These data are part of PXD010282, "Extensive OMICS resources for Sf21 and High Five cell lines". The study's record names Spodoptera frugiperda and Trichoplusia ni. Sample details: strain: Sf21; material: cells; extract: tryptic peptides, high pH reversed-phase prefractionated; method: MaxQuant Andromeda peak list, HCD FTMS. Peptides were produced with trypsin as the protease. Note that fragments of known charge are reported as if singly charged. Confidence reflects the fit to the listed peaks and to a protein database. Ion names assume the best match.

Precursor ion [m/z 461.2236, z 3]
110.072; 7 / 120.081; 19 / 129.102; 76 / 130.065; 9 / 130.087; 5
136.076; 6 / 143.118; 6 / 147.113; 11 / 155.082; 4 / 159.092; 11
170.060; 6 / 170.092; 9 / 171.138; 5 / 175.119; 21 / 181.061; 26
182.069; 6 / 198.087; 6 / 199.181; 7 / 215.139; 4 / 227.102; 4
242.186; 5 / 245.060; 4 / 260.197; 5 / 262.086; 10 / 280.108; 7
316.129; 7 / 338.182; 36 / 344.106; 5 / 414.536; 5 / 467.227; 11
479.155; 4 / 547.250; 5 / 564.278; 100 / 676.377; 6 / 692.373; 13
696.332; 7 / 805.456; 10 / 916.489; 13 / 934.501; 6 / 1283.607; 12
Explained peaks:
* 175.119 = y1
* 338.182 = y2
* 467.227 = y3
* 564.278 = y4
* 692.373 = y5
* 805.456 = y6
* 934.501 = y7
* 262.086 = b2
* 547.250 = y4-NH3
* 916.489 = y7-H2O
* 198.087 = b2-CH4SO
* 245.060 = b2-NH3
* 227.102 = int. PE
* 242.186 = int. LK
* 316.129 = int. WE
* 136.076 = imm. Y
* 159.092 = imm. W
Hits:
1. NM(+15.99)WELKPEYR (prob. 99%)
Modifications: oxidation on M2 | Monoisotopic mass: 1380.6496 Da | Mass error: -0.5 ppm | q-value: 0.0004 | Observed mass: 1380.649 Da